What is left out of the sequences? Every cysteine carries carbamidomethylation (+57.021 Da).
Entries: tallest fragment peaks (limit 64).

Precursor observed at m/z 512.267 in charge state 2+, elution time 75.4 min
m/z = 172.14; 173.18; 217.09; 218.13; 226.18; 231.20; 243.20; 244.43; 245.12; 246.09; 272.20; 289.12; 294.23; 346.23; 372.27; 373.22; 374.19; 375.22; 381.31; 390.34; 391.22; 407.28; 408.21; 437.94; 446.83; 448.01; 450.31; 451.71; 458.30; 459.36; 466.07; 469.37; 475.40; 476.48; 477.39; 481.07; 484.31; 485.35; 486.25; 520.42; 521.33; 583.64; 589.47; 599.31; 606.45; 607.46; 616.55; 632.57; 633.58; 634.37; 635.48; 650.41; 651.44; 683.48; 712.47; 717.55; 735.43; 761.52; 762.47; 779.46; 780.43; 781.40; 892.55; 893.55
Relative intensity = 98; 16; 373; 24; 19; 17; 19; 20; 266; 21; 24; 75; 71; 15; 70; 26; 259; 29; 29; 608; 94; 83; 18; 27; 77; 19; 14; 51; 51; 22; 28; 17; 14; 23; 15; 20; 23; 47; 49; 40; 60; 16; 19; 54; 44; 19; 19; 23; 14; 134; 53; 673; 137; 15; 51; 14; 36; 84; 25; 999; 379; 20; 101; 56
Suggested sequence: MLEFLTNR
Conf.: firm, 99%
Modifications: none
Formula: C45H74N12O13S
Calculated monoisotopic mass: 1022.5219 Da
Intensity explained: 80%
Backbone bonds with an ion: 6 of 7
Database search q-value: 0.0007
Source protein: Signal recognition particle protein (ffh, Q601Z1)
Residues: 1-8
Order not fixed by the main ion series: N7-R8
Explained peaks:
289.12  y2 +NR
390.34  y3 +T
650.41  y5 +FL
779.46  y6 +E
892.55  y7 +L
446.83  y7 2+
245.12  b2 +ML
374.19  b3 +E
521.33  b4 +F
634.37  b5 +L
735.43  b6 +T
272.20  y2-NH3
372.27  y3-H2O
485.35  y4-H2O
486.25  y4-NH3
761.52  y6-H2O
217.09  a2
375.22  b3 isotope
391.22  y3 isotope
635.48  b5 isotope
651.44  y5 isotope
780.43  y6 isotope
893.55  y7 isotope

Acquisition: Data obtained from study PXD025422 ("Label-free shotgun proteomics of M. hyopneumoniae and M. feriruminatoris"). The study covers Mesomycoplasma hyopneumoniae 232 and Mycoplasma feriruminatoris. Sample conditions: strain: 232; material: cells; medium: Hayflick medium without glucose with 0.5% sodium pyruvate; time: 48 h growth. Protease used: trypsin. Mass spectrometer: LTQ Orbitrap Velos. Fragmentation method: CID. MS2 resolution: low (0.5 m/z tolerance).